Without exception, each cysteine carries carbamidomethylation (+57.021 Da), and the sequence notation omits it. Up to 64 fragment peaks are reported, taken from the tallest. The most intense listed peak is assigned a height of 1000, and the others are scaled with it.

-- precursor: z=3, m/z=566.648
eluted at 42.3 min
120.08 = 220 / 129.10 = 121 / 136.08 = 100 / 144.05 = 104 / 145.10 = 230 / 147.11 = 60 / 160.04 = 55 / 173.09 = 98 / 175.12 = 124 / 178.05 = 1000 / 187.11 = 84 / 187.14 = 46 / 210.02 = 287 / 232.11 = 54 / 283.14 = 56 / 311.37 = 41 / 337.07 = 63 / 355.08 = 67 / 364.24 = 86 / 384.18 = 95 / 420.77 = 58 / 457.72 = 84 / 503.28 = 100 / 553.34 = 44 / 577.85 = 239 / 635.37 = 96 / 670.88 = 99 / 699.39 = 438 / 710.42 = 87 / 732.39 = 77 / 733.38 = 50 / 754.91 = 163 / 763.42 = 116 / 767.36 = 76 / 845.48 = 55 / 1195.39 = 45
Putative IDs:
* TAQGADSNILPSVIRR (confidence 0.99)
Modifications: none; Chemical formula: C71H124N24O24; Monoisotopic mass: 1696.9220 Da; Matched intensity: 39%; Cleavages seen: 8 of 15; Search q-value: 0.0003; Taxon: Aspergillus brasiliensis; Measured neutral mass: 1696.922 Da; Residues whose order the peaks leave open: T1-A2, S7-I9, P11-R15
Identified fragments:
- 145.10: a2
- 173.09: b2
- 175.12: y1
- 283.14: b3-18
- 364.24: y6^2
- 420.77: y7^2
- 577.85: y10^2
- 635.37: y11^2
- 670.88: y12^2
- 699.39: y13^2
- 710.42: y6-17
- 754.91: y14-17^2
- 763.42: y14^2

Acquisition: The sample is from Aspergillus brasiliensis CBS 101740. Shotgun proteomics compared Aspergillus brasiliensis conidia exposed to a high-fluence pulsed-light treatment (xenon lamp) with untreated conidia, to assess molecular alterations such as oxidative damage. Four biological replicates per condition, label-free. Protease for the digest: trypsin. These spectra were measured on Q Exactive HF.